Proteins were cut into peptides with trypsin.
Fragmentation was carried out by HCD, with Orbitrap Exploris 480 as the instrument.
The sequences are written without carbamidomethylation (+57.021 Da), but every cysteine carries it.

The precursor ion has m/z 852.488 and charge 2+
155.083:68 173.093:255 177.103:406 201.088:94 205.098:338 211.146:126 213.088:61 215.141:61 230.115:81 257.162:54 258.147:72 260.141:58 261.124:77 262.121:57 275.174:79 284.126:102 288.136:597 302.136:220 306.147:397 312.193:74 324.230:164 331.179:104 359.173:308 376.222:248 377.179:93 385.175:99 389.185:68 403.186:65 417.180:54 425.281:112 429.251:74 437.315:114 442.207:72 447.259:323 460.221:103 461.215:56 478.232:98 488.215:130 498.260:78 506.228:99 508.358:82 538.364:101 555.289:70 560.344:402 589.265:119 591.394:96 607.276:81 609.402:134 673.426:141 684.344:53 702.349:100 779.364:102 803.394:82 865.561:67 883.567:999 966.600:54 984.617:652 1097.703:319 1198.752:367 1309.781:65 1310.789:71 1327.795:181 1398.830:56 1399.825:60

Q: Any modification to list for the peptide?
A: No reportable modification.

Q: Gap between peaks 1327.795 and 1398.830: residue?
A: For a gap of 71.035, the match is alanine (A), with residue mass 71.037.

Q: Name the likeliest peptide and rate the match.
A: GFTAETLTPLILATQK
P(correct): 99%

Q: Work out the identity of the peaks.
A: 155.08 internal-TA-H2O, 173.09 internal-TA, 177.10 a2, 201.09 internal-AE, 205.10 b2, 211.15 internal-PL, 215.14 internal-TL, 230.12 internal-TQ, 257.16 y2-H2O, 258.15 y2-NH3, 275.17 y2, 284.13 internal-TAE-H2O, 288.14 b3-H2O, 302.14 internal-TAE, 306.15 b3, 312.19 internal-LTP, 324.23 internal-PLI, 359.17 b4-H2O, 376.22 y3, 403.19 internal-TAET, 425.28 internal-LTPL, 429.25 y4-H2O, 437.32 internal-PLIL, 447.26 y4, 478.23 a5, 488.22 b5-H2O, 506.23 b5, 560.34 y5, 589.27 b6-H2O, 607.28 b6, 609.40 internal-PLILAT, 673.43 y6, 702.35 b7-H2O, 803.39 b8-H2O, 865.56 y8-H2O, 883.57 y8, 966.60 y9-H2O, 984.62 y9, 1097.70 y10, 1198.75 y11, 1309.78 y12-H2O, 1310.79 y12-H2O isotope, 1327.80 y12, 1398.83 y13, 1399.83 y13 isotope

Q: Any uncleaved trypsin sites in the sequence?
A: There are none.

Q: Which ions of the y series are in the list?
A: y2, y3, y4, y5, y6, y8, y9, y10, y11, y12 and y13.